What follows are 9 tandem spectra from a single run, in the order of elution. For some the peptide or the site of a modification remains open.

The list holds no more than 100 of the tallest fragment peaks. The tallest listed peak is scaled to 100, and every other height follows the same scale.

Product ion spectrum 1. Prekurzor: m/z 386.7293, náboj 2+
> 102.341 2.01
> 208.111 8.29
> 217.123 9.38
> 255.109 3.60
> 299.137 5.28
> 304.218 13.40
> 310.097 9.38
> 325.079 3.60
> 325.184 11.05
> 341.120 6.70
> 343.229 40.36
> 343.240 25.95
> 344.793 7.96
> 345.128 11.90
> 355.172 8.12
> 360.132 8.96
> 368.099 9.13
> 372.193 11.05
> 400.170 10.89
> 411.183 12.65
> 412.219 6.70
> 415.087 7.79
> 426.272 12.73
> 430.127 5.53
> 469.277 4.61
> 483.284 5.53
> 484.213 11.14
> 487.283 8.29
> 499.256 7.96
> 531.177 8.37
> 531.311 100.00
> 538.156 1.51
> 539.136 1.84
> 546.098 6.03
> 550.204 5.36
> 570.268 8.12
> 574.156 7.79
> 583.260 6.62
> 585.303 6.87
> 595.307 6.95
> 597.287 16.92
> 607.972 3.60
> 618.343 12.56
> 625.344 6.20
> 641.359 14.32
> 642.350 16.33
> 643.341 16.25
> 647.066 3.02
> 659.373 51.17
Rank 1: no reliable match

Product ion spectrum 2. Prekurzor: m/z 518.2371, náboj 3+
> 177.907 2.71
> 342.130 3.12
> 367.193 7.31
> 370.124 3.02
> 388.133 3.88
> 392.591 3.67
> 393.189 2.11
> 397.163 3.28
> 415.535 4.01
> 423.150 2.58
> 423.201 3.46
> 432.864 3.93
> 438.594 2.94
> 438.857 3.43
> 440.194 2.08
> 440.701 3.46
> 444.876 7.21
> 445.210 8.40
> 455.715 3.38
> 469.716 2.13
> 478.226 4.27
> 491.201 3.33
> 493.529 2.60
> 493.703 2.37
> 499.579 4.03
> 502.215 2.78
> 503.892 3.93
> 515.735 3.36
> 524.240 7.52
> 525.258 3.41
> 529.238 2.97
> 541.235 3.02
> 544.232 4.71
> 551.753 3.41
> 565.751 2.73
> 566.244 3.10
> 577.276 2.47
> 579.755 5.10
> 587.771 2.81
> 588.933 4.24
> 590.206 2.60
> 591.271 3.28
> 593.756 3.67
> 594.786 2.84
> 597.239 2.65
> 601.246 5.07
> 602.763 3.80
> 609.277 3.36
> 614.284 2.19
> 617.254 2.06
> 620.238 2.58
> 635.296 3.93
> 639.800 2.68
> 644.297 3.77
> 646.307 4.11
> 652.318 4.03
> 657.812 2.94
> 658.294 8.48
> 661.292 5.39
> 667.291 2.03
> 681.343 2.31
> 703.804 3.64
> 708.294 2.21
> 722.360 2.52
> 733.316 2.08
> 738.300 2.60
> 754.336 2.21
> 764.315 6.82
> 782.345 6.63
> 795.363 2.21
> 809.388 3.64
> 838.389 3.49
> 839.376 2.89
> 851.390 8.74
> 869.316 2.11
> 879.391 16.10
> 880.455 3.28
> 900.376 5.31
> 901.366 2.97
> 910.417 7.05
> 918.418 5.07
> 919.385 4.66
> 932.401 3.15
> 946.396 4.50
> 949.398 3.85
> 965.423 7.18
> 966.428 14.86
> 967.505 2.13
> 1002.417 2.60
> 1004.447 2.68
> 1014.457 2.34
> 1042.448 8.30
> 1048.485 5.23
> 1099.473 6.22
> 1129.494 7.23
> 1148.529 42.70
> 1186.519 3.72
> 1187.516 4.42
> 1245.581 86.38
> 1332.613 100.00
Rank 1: no confident match

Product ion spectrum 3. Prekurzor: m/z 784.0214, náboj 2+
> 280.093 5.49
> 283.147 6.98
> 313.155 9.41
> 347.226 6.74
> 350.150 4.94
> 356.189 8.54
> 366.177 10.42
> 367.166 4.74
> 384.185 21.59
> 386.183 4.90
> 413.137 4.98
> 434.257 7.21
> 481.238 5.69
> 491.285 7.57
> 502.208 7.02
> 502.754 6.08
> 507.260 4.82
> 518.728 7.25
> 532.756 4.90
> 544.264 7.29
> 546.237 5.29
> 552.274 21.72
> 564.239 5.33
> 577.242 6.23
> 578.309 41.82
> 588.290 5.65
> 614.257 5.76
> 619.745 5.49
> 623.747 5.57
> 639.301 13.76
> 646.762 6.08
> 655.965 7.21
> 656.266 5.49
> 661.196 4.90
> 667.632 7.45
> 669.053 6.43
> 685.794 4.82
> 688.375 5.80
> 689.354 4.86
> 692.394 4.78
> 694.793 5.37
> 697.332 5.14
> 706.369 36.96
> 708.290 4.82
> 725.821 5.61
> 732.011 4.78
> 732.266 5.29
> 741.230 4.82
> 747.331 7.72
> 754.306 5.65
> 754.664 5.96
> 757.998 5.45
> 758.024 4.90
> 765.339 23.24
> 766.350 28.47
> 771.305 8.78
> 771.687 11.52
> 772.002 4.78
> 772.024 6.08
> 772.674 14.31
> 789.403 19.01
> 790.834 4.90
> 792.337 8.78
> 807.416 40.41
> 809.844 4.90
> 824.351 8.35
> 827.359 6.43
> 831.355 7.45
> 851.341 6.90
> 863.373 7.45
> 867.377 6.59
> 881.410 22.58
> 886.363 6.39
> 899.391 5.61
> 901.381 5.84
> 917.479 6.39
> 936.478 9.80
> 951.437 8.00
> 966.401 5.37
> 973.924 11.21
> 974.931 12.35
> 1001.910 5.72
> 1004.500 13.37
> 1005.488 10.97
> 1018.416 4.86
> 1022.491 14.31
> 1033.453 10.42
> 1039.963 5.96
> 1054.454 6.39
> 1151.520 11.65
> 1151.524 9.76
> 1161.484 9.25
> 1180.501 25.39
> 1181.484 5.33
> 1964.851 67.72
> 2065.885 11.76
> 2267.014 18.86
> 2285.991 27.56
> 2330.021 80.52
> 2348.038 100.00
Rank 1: none found

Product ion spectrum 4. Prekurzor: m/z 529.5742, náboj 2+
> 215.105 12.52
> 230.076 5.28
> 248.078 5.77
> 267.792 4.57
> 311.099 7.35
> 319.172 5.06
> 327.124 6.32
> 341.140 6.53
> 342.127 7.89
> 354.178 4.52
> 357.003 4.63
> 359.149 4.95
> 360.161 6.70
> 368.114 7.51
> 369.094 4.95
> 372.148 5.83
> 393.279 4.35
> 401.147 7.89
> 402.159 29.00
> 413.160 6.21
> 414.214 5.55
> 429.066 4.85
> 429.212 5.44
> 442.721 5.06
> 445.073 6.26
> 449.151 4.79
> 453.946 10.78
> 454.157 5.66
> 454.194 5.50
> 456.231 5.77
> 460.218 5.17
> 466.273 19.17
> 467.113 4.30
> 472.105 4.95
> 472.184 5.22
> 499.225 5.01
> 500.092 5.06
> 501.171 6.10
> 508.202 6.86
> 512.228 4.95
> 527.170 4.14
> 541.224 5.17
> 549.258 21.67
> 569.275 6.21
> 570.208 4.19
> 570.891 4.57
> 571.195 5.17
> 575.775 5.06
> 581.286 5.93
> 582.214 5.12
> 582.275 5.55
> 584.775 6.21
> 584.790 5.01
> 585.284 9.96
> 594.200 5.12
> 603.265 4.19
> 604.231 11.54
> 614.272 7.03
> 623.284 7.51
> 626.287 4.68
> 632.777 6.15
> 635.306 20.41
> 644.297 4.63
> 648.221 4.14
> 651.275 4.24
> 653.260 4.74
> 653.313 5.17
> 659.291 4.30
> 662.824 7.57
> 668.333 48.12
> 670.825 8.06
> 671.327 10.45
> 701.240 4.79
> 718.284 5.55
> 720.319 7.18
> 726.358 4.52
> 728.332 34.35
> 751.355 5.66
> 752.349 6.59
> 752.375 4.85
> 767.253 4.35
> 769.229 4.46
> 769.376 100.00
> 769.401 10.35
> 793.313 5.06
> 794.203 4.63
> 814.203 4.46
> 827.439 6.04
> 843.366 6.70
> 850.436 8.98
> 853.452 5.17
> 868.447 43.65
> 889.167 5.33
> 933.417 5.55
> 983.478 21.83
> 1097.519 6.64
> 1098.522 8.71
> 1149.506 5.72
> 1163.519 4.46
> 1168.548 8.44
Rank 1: unidentified

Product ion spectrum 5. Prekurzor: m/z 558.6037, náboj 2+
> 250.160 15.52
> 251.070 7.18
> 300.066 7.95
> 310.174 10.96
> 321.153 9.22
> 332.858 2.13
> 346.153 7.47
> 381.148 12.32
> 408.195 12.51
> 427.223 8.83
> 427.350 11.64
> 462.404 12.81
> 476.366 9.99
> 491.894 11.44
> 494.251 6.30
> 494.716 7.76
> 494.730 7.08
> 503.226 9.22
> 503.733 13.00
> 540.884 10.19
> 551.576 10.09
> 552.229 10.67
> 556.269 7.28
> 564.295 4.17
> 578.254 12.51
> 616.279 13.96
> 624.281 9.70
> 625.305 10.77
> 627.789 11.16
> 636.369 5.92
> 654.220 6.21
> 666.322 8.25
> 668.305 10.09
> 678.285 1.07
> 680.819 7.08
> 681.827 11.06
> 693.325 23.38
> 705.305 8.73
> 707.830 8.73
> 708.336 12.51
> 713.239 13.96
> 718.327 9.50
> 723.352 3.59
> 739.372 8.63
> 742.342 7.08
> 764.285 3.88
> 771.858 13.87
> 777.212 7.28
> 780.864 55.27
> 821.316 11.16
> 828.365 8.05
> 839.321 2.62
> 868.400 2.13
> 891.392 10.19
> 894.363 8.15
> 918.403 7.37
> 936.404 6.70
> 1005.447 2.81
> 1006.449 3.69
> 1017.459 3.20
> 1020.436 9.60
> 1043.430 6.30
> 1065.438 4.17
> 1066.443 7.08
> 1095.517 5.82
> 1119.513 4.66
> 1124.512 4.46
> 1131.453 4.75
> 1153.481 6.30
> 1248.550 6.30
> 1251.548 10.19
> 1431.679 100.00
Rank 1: no confident match

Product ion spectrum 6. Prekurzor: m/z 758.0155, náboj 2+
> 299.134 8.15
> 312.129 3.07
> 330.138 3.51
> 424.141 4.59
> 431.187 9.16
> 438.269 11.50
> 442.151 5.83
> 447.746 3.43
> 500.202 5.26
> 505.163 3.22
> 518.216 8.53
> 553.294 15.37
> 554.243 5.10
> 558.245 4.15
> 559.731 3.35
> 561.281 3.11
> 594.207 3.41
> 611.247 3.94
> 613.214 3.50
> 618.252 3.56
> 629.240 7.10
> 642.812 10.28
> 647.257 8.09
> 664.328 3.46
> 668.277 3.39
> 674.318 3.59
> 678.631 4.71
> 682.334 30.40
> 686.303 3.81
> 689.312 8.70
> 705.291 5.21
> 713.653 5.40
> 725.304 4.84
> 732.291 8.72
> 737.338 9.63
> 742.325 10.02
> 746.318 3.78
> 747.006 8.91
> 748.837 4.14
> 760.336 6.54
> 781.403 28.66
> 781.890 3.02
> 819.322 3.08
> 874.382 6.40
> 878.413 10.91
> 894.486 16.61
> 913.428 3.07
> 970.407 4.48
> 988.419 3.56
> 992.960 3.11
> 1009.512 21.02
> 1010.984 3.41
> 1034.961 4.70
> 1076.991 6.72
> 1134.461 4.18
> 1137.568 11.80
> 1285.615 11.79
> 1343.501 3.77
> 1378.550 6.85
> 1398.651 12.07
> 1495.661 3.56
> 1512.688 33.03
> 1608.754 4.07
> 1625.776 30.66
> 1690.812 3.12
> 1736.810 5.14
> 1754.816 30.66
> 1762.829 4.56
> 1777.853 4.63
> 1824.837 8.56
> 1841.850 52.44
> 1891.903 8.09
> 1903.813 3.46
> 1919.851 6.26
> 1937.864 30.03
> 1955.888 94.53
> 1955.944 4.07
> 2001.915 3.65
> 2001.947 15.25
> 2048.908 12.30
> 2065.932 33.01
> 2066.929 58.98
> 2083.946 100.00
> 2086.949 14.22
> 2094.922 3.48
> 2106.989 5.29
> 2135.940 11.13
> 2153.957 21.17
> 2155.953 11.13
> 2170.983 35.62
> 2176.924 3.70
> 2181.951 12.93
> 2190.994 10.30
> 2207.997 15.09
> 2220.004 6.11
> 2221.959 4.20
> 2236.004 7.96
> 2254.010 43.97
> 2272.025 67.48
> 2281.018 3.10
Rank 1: not identified

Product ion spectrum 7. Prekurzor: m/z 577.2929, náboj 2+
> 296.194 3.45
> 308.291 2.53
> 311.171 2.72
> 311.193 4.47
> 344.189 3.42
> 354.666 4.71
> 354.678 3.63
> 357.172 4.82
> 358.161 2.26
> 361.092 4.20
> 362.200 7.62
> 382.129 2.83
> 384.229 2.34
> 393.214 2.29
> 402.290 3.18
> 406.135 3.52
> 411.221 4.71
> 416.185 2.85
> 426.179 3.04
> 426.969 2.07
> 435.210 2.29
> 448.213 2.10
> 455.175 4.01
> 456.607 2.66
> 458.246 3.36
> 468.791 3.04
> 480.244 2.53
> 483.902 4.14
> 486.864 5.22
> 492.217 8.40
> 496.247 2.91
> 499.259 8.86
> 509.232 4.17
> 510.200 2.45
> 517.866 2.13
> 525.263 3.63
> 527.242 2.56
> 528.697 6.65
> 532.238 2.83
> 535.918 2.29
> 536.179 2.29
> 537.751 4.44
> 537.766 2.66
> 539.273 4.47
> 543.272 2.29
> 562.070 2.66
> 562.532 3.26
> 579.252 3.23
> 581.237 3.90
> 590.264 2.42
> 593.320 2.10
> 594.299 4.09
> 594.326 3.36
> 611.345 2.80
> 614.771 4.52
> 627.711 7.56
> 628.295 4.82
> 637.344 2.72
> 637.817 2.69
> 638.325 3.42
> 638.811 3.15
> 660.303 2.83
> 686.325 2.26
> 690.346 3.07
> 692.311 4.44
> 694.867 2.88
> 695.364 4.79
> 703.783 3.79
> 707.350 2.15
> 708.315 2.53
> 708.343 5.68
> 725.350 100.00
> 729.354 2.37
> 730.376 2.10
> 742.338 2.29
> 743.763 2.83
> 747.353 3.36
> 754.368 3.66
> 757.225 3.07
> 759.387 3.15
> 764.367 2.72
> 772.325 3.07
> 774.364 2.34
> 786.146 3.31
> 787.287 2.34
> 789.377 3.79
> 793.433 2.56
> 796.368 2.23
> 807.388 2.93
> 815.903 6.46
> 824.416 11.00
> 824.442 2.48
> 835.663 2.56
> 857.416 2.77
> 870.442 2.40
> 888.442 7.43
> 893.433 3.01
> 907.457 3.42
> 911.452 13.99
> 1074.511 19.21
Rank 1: no reliable match

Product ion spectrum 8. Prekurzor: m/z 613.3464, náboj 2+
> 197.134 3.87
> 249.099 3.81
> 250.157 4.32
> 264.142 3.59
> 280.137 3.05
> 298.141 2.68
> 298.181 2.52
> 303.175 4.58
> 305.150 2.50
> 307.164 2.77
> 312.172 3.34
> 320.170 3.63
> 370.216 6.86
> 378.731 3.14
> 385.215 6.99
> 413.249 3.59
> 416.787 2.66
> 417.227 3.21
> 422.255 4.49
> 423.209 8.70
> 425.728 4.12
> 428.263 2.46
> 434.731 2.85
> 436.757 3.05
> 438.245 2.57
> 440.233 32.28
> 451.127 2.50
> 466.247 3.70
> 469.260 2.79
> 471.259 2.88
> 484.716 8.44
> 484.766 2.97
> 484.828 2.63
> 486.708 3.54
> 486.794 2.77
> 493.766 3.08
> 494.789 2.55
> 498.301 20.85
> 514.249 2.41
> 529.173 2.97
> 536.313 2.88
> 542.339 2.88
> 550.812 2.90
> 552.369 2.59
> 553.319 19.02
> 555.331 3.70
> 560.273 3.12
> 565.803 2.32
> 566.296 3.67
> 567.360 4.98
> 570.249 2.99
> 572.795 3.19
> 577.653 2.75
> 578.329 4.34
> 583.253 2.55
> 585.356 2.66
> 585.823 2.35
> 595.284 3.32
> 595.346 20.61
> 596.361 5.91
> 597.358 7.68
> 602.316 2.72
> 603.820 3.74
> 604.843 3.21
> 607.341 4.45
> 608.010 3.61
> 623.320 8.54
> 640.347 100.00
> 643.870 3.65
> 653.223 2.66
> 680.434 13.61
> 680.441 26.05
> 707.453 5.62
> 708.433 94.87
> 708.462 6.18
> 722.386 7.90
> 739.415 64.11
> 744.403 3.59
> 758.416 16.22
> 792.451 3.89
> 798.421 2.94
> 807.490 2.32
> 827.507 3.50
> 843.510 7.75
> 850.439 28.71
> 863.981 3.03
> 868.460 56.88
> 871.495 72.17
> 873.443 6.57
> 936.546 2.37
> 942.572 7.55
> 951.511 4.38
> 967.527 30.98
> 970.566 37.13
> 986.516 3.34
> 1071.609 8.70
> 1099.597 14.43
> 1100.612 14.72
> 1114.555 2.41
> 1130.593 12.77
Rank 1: no peptide assigned
Several fragments fit a peptide of similar m/z: LLRDPIYVEVSIHQR, 3+, precursor 613.35. Ions: y2 303.18, y3 440.23, b4 498.30, y4 553.32, y7 868.46, y8 967.53, b8 970.57, y9 1130.59

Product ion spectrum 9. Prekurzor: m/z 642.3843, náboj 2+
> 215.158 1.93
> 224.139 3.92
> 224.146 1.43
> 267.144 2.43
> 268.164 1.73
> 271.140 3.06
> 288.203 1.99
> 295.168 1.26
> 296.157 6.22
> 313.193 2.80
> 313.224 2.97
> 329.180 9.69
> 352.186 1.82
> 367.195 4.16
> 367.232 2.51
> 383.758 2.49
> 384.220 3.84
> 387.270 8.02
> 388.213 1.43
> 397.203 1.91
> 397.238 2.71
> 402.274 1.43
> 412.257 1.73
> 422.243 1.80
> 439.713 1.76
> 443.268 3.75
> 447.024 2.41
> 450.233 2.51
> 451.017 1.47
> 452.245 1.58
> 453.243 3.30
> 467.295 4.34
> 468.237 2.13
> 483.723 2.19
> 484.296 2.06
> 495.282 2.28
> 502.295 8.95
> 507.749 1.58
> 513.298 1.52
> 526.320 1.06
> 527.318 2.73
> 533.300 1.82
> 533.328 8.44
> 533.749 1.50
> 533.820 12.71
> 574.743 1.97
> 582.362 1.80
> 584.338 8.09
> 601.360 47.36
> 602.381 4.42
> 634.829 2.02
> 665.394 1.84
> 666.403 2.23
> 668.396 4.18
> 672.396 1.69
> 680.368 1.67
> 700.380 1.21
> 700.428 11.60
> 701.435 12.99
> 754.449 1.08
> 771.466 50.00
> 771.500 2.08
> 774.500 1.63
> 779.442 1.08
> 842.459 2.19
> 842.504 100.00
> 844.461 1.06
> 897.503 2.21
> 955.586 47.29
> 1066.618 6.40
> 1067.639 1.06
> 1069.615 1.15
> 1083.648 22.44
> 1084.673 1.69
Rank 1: no reliable match

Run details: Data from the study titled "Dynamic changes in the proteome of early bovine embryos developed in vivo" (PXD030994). Sample organism: Bos taurus. The study follows proteome changes across preimplantation development of bovine embryos produced in vivo in superovulated, inseminated donor cows. Pools of embryos at successive stages (8-12 cell, morula, compact morula, blastocyst in these runs) were compared by label-free spectral counting, with pairwise comparisons between consecutive stages. Peptides were produced with trypsin as the protease. These spectra were measured on timsTOF Pro.